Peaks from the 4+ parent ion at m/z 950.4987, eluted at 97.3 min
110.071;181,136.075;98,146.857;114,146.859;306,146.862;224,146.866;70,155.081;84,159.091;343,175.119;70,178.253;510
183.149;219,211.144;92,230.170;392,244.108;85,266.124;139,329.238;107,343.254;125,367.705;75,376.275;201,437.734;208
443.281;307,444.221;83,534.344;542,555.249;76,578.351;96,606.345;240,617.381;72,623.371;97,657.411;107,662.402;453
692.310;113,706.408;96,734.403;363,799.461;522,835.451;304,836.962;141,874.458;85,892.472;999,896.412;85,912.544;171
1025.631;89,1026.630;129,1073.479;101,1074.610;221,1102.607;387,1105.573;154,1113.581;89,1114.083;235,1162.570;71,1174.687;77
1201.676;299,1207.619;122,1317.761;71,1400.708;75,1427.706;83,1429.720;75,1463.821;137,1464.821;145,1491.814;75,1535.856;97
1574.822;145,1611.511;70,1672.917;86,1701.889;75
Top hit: (tmt)-VNYQTGPIVWGEPGTNGQHAFYQLIHQGTK(tmt)
Probability correct: 99%
Close rivals: none in contention
Elemental formula: C168[13C]8H262N44[15N]2O48; Theoretical neutral mass: 3797.9684 Da; Precursor mass error: -0.7 ppm; Explained intensity: 65%; Cleavages seen: 16 of 29; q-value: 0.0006; Observed mass: 3797.966 Da; Residues the ladder does not order: P7-I8, W10-E12, P13-A20, F21-Q23, G28-T29
Marked peaks: y1 at 376.275, y3 at 534.344, y4 at 662.402, y5 at 799.461, y6 at 912.544, y7 at 1025.631, y10 at 1463.821, y18²⁺ at 1113.581, b1 at 329.238, b2 at 443.281, b3 at 606.345, b4 at 734.403, b5 at 835.451, b6 at 892.472, b8 at 1102.607, b9 at 1201.676, b6-H2O at 874.458, a3 at 578.351, a4 at 706.408, a8 at 1074.610, internal GP at 155.081, internal PI-CO at 183.149, internal PI at 211.144, internal WG at 244.108, internal QH at 266.124, internal PGTNGQ at 555.249, imm(H) at 110.071, imm(Y) at 136.075, imm(W) at 159.091, whole tag at 230.170, y10+i at 1464.821

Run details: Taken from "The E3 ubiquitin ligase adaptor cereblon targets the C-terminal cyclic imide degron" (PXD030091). The study covers Homo sapiens and Bos taurus. Sample details: material: eye lens; extract: tryptic peptides, high-pH reversed-phase fraction; fraction: 4. Enzyme used for proteolysis: trypsin. Fragmentation by HCD; spectra measured on Orbitrap Fusion Lumos.